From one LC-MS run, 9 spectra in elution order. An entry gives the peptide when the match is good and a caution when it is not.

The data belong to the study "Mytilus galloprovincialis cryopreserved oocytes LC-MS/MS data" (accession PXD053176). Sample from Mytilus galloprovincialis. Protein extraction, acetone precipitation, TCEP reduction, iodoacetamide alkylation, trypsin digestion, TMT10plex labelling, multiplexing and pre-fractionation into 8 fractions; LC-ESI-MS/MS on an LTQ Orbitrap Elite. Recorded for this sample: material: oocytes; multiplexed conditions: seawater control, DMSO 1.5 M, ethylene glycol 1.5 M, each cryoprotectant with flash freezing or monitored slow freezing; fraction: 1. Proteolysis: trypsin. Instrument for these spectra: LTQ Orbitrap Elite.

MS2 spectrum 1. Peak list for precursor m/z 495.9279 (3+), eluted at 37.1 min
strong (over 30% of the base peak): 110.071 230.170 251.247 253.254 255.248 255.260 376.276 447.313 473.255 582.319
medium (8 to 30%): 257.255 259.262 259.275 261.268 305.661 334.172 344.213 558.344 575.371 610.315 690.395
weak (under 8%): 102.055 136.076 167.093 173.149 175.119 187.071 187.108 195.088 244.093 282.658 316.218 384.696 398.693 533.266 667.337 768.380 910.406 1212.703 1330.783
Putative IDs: {"[TMT6plex]-NEHGEN[Deamidated]QAK[TMT6plex]": "95%"}
Modified residues: a TMT 6/10/11-plex tag on the N-terminus, deamidation on N6 and a TMT 6/10/11-plex tag on K9 | Molecular formula: C56[13C]8H102N16[15N]2O22 | Monoisotopic mass: 1484.7625 Da | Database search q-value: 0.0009 | Protein: Ig-like domain-containing protein (MGAL_10B033391, A0A8B6F4R8) | Residues: 325-333
What each peak is:
376.276 y1
447.313 y2
575.371 y3
690.395 y4
344.213 b1
473.255 b2
610.315 b3
305.661 b3 2+
667.337 b4
334.172 b4 2+
398.693 b5 2+
558.344 y3-NH3
316.218 a1
582.319 a3
167.093 internal HG-CO
187.071 internal GE
195.088 internal HG
244.093 internal N[Deamidated]Q
102.055 imm. E
110.071 imm. H
230.170 tag ion

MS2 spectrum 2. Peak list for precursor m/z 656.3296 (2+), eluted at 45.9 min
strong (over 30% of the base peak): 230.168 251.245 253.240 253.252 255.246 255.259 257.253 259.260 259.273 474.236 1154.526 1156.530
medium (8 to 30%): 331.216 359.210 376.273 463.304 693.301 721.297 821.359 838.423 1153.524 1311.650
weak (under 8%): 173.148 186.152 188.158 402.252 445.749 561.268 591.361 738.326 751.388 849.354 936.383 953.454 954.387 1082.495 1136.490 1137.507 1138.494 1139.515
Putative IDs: {"[TMT6plex]-EDSC[Carbamidomethyl]QSK[TMT6plex]": "90%"}
Modified residues: a TMT 6/10/11-plex tag on the N-terminus, carbamidomethylation on C4 and a TMT 6/10/11-plex tag on K7 | Molecular formula: C47[13C]8H92N12[15N]2O20S | Monoisotopic mass: 1310.6542 Da | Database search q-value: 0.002 | Protein: C1q domain-containing protein (MGAL_10B032151, A0A8B6FGZ2) | Residues: 21-27 | Peptide ends: one end was not made by the enzyme
What each peak is:
376.273 y1
463.304 y2
591.361 y3
751.388 y4
838.423 y5
953.454 y6
359.210 b1
474.236 b2
561.268 b3
721.297 b4
849.354 b5
936.383 b6
331.216 a1
693.301 a4
821.359 a5
1311.650 p
230.168 tag ion

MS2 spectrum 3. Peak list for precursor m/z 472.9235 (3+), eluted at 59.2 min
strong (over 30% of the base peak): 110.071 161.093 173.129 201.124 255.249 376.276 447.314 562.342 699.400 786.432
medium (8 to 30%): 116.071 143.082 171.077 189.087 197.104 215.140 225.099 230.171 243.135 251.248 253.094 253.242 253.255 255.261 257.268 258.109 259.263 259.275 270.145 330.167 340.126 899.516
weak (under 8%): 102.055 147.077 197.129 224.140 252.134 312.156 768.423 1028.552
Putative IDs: {"TSSLEISHDAK[TMT6plex]": "99%"}
Modified residues: a TMT 6/10/11-plex tag on K11 | Molecular formula: C57[13C]4H102N15[15N]O22 | Monoisotopic mass: 1415.7459 Da | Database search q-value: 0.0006 | Protein: Uncharacterized protein (MGAL_10B061816, A0A8B6HNF3) | Residues: 54-64
What each peak is:
376.276 y1
447.314 y2
562.342 y3
699.400 y4
786.432 y5
899.516 y6
1028.552 y7
189.087 b2
768.423 y5-H2O
171.077 b2-H2O
258.109 b3-H2O
161.093 a2
173.129 internal SL-CO
197.104 internal SH-CO
201.124 internal SL
215.140 internal LE-CO
225.099 internal SH
243.135 internal LE
253.094 internal HD
312.156 internal SLE-H2O
330.167 internal SLE
340.126 internal SHD
102.055 imm. E
110.071 imm. H
230.171 tag ion

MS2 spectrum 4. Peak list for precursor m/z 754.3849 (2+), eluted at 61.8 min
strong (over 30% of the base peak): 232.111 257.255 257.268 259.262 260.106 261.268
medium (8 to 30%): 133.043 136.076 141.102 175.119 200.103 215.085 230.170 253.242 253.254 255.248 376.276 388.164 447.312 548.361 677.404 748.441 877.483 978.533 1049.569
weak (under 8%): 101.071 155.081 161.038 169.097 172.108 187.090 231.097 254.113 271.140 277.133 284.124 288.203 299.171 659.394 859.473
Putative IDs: {"C[Carbamidomethyl]VQAATEAETAK[TMT6plex]": "99%"}
Modified residues: carbamidomethylation on C1 and a TMT 6/10/11-plex tag on K12 | Molecular formula: C59[13C]4H107N16[15N]O23S | Monoisotopic mass: 1506.7551 Da | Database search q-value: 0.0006 | Protein: NADH-ubiquinone oxidoreductase 75 kDa subunit, mitochondrial (MGAL_10B061494, A0A8B6H6W6) | Residues: 804-815
What each peak is:
376.276 y1
447.312 y2
548.361 y3
677.404 y4
748.441 y5
877.483 y6
978.533 y7
1049.569 y8
260.106 b2
388.164 b3
659.394 y4-H2O
859.473 y6-H2O
133.043 a1
232.111 a2
172.108 internal QA-CO
200.103 internal QA
231.097 internal TE
271.140 internal QAA
299.171 internal VQA
101.071 imm. Q
230.170 tag ion

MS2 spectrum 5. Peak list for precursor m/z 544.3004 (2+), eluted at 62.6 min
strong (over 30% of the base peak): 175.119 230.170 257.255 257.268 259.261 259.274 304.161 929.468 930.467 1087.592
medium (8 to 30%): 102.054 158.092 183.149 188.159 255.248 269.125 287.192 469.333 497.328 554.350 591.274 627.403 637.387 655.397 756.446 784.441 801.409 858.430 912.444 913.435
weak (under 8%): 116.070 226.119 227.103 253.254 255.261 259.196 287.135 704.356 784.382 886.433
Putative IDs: unidentified

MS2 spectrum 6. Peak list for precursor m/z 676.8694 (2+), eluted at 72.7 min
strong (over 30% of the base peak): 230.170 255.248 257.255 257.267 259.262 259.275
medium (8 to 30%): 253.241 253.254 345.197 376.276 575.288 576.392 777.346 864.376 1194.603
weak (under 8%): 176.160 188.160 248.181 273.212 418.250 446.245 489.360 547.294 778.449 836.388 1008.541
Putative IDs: {"[TMT6plex]-DTESDSLK[TMT6plex]": "99%"}
Modified residues: a TMT 6/10/11-plex tag on the N-terminus and a TMT 6/10/11-plex tag on K8 | Molecular formula: C51[13C]8H99N11[15N]2O22 | Monoisotopic mass: 1351.7237 Da | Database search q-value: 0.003 | Peptide ends: one end was not made by the enzyme
What each peak is:
376.276 y1
489.360 y2
576.392 y3
778.449 y5
1008.541 y7
345.197 b1
446.245 b2
575.288 b3
777.346 b5
864.376 b6
418.250 a2
547.294 a3
836.388 a6
230.170 tag ion

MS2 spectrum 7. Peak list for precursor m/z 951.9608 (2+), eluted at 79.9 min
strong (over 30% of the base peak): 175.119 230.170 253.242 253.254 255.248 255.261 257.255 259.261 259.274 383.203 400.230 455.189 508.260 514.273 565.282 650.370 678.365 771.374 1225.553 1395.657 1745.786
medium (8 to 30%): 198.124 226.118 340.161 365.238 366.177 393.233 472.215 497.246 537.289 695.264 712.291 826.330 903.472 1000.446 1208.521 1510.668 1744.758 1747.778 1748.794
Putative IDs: {"[TMT6plex]-YDGIPQNDQENPQR": "99%"}
Modified residues: a TMT 6/10/11-plex tag on the N-terminus | Molecular formula: C77[13C]4H124N23[15N]O29 | Monoisotopic mass: 1901.9071 Da | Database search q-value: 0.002 | Protein: Vitellogenin (MGAL_10B083961, A0A8B6F3S5) | Residues: 2405-2418 | Peptide ends: one end was not made by the enzyme
What each peak is:
175.119 y1
400.230 y3
514.273 y4
771.374 y6
1000.446 y8
1225.553 y10
1395.657 y12
393.233 b1
508.260 b2
565.282 b3
678.365 b4
903.472 b6
383.203 y3-NH3
497.246 y4-NH3
1208.521 y10-NH3
365.238 a1
537.289 a3
650.370 a4
198.124 internal PQ-CO
226.118 internal PQ
340.161 internal PQN
455.189 internal PQND
712.291 internal PQNDQE
230.170 tag ion

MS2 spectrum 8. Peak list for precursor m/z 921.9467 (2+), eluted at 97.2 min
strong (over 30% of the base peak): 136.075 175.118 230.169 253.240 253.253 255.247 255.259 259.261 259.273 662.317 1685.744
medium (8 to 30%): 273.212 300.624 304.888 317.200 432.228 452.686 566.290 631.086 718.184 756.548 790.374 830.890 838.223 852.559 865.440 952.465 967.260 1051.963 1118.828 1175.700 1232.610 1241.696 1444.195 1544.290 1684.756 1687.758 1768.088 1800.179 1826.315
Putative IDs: {"[TMT6plex]-SDTEQTSLGEYVER": "99%"}
Modified residues: a TMT 6/10/11-plex tag on the N-terminus | Molecular formula: C74[13C]4H124N19[15N]O31 | Monoisotopic mass: 1841.8846 Da | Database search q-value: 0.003 | Protein: Heat shock protein 90kDa beta (MGAL_10B072105, A0A8B6BR27) | Residues: 525-538 | Peptide ends: one end was not made by the enzyme
What each peak is:
175.118 y1
566.290 y4
865.440 y7
952.465 y8
317.200 b1
432.228 b2
662.317 b4
790.374 b5
136.075 imm. Y
230.169 tag ion

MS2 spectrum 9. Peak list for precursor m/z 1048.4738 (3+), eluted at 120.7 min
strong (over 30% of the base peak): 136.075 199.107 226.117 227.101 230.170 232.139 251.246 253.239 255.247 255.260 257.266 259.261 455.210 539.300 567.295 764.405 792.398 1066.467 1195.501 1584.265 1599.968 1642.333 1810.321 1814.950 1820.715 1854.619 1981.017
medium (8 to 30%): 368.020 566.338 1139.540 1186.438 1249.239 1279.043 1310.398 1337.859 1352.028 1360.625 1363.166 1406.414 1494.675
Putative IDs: {"[TMT6plex]-SSYPQPSYEPEPELDEPTEQTYN[Deamidated]GR": "70%", "other": "30%"}
What each peak is:
232.139 y2
1066.467 y9
1195.501 y10
567.295 b3
792.398 b5
1139.540 b8
1494.675 b11
539.300 a3
764.405 a5
455.210 internal PELD
136.075 imm. Y